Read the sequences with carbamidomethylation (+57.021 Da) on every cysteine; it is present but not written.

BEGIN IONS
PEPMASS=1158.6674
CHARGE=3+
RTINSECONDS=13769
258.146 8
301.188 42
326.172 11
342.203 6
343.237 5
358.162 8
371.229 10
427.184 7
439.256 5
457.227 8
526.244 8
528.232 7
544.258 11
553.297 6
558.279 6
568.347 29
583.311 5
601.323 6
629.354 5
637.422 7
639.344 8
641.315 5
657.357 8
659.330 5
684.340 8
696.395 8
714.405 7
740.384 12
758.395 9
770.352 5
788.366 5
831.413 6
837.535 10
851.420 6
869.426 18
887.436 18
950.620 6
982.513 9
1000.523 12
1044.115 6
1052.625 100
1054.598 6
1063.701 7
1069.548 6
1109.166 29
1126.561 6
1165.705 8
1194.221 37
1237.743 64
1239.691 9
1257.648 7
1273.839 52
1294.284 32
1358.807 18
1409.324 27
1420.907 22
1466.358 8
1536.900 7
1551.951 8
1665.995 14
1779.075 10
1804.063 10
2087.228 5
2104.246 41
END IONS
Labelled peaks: y3 = 301.188; y6 = 568.347; y8 = 837.535; y9 = 950.620; y10 = 1063.701; y12 = 1273.839; y12++ = 637.422; y13 = 1420.907; y14 = 1551.951; y15 = 1665.995; y16 = 1779.075; y19 = 2104.246; y19++ = 1052.625; y20++ = 1109.166; y21++ = 1165.705; y22++ = 1194.221; y23++ = 1237.743; y24++ = 1294.284; y25++ = 1358.807; y26++ = 1409.324; b3 = 342.203; b4 = 457.227; b5 = 544.258; b7 = 758.395; b8 = 887.436; b9 = 1000.523; y19-NH3 = 2087.228; y19-NH3++ = 1044.115; b7-H2O = 740.384; b8-H2O = 869.426; b9-H2O = 982.513; b10-H2O = 1069.548; b11-H2O = 1126.561; internal-ISG = 258.146; internal-PEV = 326.172; internal-LED = 358.162; internal-ISGL = 371.229; internal-IPEV = 439.256; internal-PEVLN = 553.297; internal-PEVLNM = 684.340
Peptide: VLEDSLTEISGLIPEVLNMFPILLRIPGLPGK, probability 99%
Chemical formula: C161H269N37O45S | Theoretical neutral mass: 3472.9619 Da | Bond coverage: 21 of 31 | Protein match: Cytochrome P450 2D10 (Cyp2d10, P24456) | Position in protein: 211-242 | Observed mass: 3472.980 Da | Stretches of unproven order: V1-E3, P14-V16, P21-I22, R25-I26, P27-L29, P30-K32

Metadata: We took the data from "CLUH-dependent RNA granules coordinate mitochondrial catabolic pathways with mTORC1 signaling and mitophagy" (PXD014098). The sample was obtained from Mus musculus. Sample conditions: material: primary hepatocytes; genotype: liver-specific Cluh knockout. Digestion enzyme: trypsin. How were the spectra acquired? On Q Exactive, using HCD.